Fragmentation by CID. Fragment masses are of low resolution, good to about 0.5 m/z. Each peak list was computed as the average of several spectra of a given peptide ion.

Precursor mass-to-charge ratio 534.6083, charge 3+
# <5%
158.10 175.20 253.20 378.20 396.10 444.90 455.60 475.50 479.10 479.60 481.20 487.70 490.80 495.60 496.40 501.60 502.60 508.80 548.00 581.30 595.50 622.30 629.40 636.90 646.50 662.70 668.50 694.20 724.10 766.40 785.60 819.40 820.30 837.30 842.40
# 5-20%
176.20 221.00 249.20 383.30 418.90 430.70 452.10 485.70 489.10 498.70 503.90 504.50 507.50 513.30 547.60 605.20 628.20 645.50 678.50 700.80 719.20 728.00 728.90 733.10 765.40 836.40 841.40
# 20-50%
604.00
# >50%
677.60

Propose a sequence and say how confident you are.
#1 FTM(ox)LSGIAHDPIQR	0.99

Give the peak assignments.
y(1) = 175.20 | y(4) = 513.30 | y(5) = 628.20 | y(6) = 765.40 | y(7) = 836.40 | y(9)²⁺ = 503.90 | y(10)²⁺ = 547.60 | y(11)²⁺ = 604.00 | y(12)²⁺ = 677.60 | y(13)²⁺ = 728.00 | y(13)³⁺ = 485.70 | b(2) = 249.20 | b(3) = 396.10